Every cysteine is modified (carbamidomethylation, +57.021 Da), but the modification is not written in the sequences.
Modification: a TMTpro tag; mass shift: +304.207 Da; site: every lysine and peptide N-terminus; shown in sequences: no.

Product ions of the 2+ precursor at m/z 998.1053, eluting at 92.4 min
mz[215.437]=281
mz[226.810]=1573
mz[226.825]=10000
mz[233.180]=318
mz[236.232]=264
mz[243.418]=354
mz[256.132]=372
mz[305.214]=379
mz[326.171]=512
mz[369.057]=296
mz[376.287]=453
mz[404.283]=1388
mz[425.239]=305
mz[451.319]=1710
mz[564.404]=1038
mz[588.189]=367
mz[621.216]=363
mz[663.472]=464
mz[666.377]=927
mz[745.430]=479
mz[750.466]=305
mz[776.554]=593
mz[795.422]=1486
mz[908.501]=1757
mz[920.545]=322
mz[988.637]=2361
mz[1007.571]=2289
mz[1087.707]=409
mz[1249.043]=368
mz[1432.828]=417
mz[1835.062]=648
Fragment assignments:
305.21  whole tag
326.17  int PDL
376.29  a1
404.28  b1
425.24  int IVPD
451.32  y1
564.40  y2
663.47  y3
666.38  b3
776.55  y4
795.42  b4
908.50  b5
988.64  y6
1007.57  b6
1087.71  y7
Rank 1: VFDEIVPDLVLK - firm
Modifications: only the fixed ones
Monoisotopic mass: 1994.1949 Da
Error: +0.6 ppm
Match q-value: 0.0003
Taxon: Bdellovibrio bacteriovorus

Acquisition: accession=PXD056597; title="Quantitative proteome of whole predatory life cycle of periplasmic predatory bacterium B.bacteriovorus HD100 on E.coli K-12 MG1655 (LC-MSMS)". The biological source of the sample is Bdellovibrio bacteriovorus HD100. Recorded for this sample: strain: HD100 and K-12 MG1655; material: cell pellet; genotype: wild type; medium: Ca/HEPES buffer. Digestion of the proteins employed trypsin. The spectra were recorded on Orbitrap Fusion Lumos.